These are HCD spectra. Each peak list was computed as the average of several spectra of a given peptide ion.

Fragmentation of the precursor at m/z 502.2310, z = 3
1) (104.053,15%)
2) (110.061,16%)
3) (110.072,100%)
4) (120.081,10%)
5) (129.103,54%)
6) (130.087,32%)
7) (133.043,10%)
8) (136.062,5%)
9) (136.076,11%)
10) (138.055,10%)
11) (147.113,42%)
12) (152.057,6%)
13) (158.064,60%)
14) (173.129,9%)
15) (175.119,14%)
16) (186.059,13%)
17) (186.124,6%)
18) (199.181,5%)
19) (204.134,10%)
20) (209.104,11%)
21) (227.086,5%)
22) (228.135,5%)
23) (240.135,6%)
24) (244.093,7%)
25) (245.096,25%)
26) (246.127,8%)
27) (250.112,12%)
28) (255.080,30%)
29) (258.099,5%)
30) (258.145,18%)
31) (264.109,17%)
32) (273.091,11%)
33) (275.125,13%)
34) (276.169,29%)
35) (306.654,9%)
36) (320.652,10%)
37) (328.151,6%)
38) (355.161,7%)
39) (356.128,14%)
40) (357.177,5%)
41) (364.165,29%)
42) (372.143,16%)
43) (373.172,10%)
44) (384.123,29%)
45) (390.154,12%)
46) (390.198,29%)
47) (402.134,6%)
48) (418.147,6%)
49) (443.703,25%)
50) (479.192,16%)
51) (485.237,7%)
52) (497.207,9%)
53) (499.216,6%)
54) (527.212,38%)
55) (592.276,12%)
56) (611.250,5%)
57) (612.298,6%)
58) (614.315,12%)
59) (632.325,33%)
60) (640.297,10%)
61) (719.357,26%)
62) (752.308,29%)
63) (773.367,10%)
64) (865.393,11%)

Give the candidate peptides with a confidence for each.
HHDHLIC(cam)LDC(cam)GK [0.99]

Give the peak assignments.
110.072: imm H, 129.103: y1-H2O, 130.087: y1-NH3, 133.043: imm C(cam), 147.113: y1, 186.124: y2-H2O, 204.134: y2, 264.109: b4²⁺, 275.125: b2, 320.652: b5²⁺, 364.165: y3, 372.143: b3-H2O, 390.154: b3, 479.192: y4, 499.216: a4, 527.212: b4, 592.276: y5, 612.298: a5, 640.297: b5, 752.308: y6, 865.393: y7